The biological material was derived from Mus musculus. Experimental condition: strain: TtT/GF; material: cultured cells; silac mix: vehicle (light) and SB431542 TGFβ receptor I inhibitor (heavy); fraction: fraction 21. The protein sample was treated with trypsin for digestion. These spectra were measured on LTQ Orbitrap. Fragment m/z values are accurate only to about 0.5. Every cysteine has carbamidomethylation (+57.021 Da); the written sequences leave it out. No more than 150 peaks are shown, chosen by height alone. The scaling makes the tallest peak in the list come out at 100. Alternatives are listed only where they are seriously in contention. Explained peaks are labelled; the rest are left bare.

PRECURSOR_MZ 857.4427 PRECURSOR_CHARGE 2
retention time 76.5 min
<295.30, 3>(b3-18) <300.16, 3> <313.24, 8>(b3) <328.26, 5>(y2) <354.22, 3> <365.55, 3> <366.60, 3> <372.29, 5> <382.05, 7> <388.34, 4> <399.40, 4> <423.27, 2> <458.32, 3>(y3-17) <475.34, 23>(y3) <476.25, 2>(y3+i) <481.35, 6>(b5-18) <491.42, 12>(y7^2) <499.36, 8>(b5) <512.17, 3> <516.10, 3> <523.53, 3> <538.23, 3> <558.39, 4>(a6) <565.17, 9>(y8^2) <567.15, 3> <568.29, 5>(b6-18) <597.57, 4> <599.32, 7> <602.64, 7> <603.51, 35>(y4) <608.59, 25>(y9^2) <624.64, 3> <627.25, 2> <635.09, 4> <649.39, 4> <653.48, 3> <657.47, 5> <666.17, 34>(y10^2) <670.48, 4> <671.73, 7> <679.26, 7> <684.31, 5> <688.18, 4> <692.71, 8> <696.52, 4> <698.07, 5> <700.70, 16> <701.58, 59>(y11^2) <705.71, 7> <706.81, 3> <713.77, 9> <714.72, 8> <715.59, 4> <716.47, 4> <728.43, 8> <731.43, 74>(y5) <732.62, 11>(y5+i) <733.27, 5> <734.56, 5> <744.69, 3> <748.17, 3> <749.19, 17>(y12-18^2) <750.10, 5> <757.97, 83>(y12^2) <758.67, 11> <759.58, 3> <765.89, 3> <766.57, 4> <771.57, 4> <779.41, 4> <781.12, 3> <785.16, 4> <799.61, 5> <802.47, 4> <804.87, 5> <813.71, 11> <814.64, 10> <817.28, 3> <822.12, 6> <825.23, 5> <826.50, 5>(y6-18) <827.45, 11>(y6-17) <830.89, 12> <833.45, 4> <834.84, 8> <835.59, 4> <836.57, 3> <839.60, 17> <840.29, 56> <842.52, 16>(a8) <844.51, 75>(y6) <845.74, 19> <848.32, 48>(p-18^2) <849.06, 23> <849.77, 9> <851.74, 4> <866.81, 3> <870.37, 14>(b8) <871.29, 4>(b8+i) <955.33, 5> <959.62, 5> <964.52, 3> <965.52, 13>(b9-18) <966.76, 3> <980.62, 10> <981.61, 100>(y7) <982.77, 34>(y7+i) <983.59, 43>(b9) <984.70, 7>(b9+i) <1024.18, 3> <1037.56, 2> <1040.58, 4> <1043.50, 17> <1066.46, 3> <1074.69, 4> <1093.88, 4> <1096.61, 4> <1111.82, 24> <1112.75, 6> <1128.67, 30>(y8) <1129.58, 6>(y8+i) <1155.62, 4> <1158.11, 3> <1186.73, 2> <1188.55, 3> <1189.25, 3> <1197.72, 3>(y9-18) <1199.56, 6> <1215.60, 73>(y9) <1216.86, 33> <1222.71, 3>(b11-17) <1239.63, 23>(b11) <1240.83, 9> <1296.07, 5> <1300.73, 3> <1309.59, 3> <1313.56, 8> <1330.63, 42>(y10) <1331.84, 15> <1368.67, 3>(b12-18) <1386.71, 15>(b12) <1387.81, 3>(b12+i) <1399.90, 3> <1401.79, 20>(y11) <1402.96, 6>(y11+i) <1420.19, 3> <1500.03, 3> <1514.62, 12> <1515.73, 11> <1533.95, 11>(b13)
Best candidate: AQLADSFHLQQFFR(+6.02) (confident)
Molecular formula: C73[13C]6H114N22O21; Error: -1.3 ppm; Intensity explained: 60%; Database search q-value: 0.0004; From protein: Spectrin alpha chain, non-erythrocytic 1 (Sptan1, P16546); Protein positions: 567-580; Precursor neutral mass: 1712.871 Da; Order not fixed by the main ion series: A1-Q2